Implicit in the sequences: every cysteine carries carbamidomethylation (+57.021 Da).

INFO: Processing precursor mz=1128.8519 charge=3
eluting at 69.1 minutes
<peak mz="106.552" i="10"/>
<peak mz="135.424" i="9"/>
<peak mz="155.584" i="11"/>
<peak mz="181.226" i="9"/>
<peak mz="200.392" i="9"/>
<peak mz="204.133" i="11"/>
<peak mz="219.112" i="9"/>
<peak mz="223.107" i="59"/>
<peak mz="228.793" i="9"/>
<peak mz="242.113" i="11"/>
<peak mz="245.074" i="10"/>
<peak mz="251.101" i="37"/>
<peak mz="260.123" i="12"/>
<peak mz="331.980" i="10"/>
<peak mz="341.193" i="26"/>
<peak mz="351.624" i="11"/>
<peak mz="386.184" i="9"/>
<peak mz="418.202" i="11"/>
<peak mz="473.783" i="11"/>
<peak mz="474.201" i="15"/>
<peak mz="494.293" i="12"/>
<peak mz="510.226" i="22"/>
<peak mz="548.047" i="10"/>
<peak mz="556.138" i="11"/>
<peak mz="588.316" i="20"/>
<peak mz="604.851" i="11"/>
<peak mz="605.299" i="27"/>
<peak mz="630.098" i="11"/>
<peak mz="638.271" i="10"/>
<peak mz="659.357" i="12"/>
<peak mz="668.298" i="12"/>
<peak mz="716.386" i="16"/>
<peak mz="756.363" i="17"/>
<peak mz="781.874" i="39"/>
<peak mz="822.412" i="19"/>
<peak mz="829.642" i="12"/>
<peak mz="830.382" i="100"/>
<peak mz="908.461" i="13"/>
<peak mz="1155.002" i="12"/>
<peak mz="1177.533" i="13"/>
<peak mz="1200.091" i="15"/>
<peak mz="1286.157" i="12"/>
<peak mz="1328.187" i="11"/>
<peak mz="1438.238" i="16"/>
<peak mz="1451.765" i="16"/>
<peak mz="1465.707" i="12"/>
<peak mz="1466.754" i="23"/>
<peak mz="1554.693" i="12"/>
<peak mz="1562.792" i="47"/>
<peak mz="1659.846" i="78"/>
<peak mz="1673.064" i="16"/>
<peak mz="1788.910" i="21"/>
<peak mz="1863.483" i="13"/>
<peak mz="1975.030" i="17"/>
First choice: SYSATIQAFQQIAADEPPPEGCNSFFSVHGK at M+1 (very low, 25%) / SYSATIQAFQQ[+0.9840]IAADEPPPEGCNSFFSVHGK (very low, 15%) / SYSATIQAFQ[+0.9840]QIAADEPPPEGCNSFFSVHGK (very low, 15%)
Peaks accounted for under the best match: 204.133 y2, 223.107 a2, 242.113 int. SAT-H2O, 251.101 b2, 260.123 int. SAT, 341.193 y3, 510.226 b5, 605.299 b6-H2O, 822.412 b8, 830.382 y15(2+), 908.461 y8

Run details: Organism of origin: Homo sapiens. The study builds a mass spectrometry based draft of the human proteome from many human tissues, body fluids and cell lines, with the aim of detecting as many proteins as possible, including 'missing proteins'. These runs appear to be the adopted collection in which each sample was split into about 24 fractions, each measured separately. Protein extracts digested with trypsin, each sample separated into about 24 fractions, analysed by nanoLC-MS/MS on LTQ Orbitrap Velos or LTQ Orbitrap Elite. Digested with trypsin. Precursor fragmentation: HCD.